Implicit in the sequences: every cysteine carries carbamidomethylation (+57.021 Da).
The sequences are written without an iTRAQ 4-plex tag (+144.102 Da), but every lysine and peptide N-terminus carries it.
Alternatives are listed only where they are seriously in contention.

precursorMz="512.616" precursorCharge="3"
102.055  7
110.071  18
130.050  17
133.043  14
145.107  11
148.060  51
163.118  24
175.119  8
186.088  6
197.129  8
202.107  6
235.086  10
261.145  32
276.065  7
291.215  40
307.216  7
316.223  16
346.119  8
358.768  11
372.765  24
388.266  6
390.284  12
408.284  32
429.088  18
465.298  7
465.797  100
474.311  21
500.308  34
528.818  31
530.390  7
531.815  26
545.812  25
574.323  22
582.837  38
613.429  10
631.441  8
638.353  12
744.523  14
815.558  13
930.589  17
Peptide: KITIADCGQLE
Estimated probability: 0.99
Modifications: only the fixed ones | Elemental formula: C60[13C]6H114N16[15N]2O21S | Theoretical neutral mass: 1534.8269 Da | Share of listed intensity explained: 59% | Backbone bonds with an ion: 9 of 10 | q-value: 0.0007 | Protein: Peptidyl-prolyl cis-trans isomerase A (PPIA, P62937) | Position in protein: 155-165 | Taxon: Homo sapiens | Observed mass: 1534.826 Da
Explained peaks: 102.055 E immonium, 130.050 y(1)-H2O, 133.043 C(cam) immonium, 145.107 cleaved tag, 148.060 y(1), 186.088 int GQ, 261.145 y(2), 276.065 int DC, 307.216 b(3)-H2O^2, 316.223 b(3)^2, 346.119 int CGQ, 372.765 b(4)^2, 408.284 b(5)^2, 465.797 b(6)^2, 530.390 b(2), 545.812 b(7)^2, 574.323 b(8)^2, 613.429 b(3)-H2O, 631.441 b(3), 638.353 b(9)^2, 744.523 b(4), 815.558 b(5), 930.589 b(6)

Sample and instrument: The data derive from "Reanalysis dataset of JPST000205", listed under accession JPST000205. Derived from Homo sapiens. Recorded for this sample: strain: HCT116; material: cells; health: colorectal cancer; itraq mix: metastatic clone (116, 117) vs non-metastatic parent clone (114, 115). Digestion: trypsin. The experiment used LTQ Orbitrap Velos as its mass spectrometer.